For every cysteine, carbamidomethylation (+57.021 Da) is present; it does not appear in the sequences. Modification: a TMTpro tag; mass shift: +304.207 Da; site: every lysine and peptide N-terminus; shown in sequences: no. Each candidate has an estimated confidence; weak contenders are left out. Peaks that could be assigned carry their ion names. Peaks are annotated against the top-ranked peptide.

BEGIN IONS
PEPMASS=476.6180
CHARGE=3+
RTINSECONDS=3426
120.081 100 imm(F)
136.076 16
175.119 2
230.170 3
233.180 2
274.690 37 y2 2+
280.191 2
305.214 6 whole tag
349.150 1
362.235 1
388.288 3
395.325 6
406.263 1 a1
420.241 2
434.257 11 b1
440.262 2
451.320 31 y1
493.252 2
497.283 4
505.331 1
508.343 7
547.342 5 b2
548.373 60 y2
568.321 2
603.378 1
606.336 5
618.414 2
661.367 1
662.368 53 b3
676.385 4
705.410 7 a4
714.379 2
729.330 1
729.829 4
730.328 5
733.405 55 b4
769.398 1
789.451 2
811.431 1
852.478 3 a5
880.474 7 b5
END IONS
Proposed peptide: ELDAFPK, good, 95%
Molecular formula: C54[13C]14H108N10[15N]4O18 | Mass error: +0.3 ppm | Cleavages seen: 6 of 6 | From protein: Endoplasmic reticulum-Golgi intermediate compartment protein 2 (Ergic2, Q9CR89) | Position in protein: 15-21

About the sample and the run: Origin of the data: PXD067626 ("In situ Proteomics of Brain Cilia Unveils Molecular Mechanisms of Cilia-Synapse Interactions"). Source organism: Mus musculus. Recorded for this sample: extract: streptavidin-enriched biotinylated proteins; fraction: fraction 5. The sample was digested using trypsin. MS2 fragmentation method: HCD.